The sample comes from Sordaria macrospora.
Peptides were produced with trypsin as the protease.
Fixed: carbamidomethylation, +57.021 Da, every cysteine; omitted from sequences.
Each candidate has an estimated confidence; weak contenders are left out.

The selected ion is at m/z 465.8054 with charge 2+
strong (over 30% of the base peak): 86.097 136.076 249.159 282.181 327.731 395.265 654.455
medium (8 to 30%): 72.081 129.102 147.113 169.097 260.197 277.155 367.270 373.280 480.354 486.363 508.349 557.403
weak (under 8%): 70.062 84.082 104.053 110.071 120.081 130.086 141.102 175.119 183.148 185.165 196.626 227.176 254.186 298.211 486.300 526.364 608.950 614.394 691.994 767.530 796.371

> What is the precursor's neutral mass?
Neutral mass: 929.596 Da; formula: (m/z − 1.00728) × 2.

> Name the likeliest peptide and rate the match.
YLPALLLK, almost certain, 99%

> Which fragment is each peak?
84.082: imm. K-17
86.097: imm. L/I
129.102: y1-18
130.086: y1-17
136.076: imm. Y
141.102: internal PA-28
147.113: y1
169.097: internal PA
227.176: internal LL
249.159: a2
260.197: y2
277.155: b2
282.181: internal LPA
298.211: internal ALL
327.731: y6^2
373.280: y3
395.265: internal LPAL
486.363: y4
508.349: internal PALLL
557.403: y5
654.455: y6

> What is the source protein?
ECM29 protein (SMACR_01454, A0A8S8ZUE5), residues 37 to 44.